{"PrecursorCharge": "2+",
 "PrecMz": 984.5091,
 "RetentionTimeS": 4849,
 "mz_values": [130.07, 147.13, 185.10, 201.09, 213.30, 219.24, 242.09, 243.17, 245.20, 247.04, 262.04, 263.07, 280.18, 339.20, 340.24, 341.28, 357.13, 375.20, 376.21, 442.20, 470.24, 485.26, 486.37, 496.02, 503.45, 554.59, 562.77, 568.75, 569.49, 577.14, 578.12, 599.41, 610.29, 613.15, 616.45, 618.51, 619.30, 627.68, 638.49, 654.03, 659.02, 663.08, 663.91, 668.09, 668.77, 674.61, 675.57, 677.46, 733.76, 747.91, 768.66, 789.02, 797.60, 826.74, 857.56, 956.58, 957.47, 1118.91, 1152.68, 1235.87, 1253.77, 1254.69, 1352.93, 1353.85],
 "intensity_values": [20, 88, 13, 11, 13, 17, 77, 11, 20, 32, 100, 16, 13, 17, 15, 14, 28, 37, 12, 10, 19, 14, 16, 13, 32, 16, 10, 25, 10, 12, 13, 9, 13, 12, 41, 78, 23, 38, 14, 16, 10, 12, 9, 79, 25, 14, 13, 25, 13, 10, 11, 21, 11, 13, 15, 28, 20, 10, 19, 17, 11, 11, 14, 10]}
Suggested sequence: VFTDAGEHVPVTVLQIDQ
How sure: 99%
Mods: none; Calculated monoisotopic mass: 1967.0000 Da; Error: +1.8 ppm; Bonds covered: 10 of 17; Taxon: Methylorubrum extorquens; Observed mass: 1967.004 Da; Residues whose order the peaks leave open: V1-F2, T3-H8, P10-V11
Interpreted peaks:
262.04,y2
147.13,y1
616.45,y5
627.68,b12^2
375.20,y3
503.45,y4
247.04,b2
956.58,b9
957.47,b9 13C
130.07,y1-NH3
245.20,y2-NH3
1152.68,b11
219.24,a2
486.37,y4-NH3
857.56,b8
485.26,y4-H2O
1352.93,b13
376.21,y3 13C
1253.77,b12
797.60,b15^2
1254.69,b12 13C
1353.85,b13 13C
599.41,y5-NH3

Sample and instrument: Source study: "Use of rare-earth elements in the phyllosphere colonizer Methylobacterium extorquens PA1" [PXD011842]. Material from Methylorubrum extorquens PA1 was analysed. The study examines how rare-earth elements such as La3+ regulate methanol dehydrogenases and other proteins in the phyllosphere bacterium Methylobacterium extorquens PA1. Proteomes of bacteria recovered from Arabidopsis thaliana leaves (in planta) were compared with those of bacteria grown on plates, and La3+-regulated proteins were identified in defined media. Sample details: strain: PA1; material: bacterial cells. Digest: trypsin. The peptide ions were fragmented by HCD; the mass spectrometer was Orbitrap Fusion. Fragment tolerance: 0.5 m/z.